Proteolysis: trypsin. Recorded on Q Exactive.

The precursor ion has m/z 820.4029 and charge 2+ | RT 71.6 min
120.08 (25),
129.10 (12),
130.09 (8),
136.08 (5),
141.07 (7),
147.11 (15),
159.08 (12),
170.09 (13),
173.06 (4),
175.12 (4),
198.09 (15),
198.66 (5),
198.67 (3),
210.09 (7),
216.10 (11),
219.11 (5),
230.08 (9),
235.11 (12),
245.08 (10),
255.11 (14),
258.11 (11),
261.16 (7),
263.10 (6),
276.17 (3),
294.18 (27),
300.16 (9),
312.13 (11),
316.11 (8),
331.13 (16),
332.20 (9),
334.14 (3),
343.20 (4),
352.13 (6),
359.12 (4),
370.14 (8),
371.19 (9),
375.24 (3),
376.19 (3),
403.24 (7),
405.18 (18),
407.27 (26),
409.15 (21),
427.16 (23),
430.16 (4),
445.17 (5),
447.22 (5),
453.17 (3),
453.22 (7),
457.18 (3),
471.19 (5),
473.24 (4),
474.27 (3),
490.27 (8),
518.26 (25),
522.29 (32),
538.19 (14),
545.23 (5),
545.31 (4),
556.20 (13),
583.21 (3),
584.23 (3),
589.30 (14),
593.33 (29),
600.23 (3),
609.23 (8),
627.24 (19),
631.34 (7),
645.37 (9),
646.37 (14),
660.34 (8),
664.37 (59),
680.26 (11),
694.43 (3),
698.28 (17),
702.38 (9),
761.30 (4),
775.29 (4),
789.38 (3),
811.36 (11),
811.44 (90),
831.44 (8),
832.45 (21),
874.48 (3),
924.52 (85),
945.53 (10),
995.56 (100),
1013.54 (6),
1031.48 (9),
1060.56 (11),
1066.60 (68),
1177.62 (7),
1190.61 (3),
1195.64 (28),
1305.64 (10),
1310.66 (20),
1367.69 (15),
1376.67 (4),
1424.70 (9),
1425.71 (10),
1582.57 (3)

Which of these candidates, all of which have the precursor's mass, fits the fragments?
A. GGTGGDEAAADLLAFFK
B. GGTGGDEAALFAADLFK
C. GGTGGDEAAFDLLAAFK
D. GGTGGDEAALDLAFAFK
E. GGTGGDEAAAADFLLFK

B fits best. The b and y ion matches total 11 for A, 16 for B, 11 for C, 12 for D and 12 for E.

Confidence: 99%
Fragment annotation:
147.11	y1 +K
294.18	y2 +F
407.27	y3 +L
522.29	y4 +D
593.33	y5 +A
664.37	y6 +A
811.44	y7 +F
924.52	y8 +L
995.56	y9 +A
1066.60	y10 +A
1195.64	y11 +E
1310.66	y12 +D
1367.69	y13 +G
1424.70	y14 +G
216.10	b3 +GGT
445.17	b6 +GGD
129.10	y1-H2O
130.09	y1-NH3
276.17	y2-H2O
1177.62	y11-H2O
198.09	b3-H2O
255.11	b4-H2O
312.13	b5-H2O
427.16	b6-H2O
556.20	b7-H2O
627.24	b8-H2O
698.28	b9-H2O
811.36	b10-H2O
141.07	GT-H2O internal
159.08	GT internal
173.06	GD internal
219.11	FA internal
230.08	GGD internal
245.08	DE internal
258.11	AAD internal
261.16	LF internal
300.16	ADL internal
316.11	DEA internal
331.13	TGGD internal
332.20	ALF internal
359.12	GGDE internal
371.19	AADL internal
376.19	DLF internal
403.24	AALF internal
405.18	FAAD internal
447.22	ADLF internal
120.08	F immonium
1425.71	y14 iso1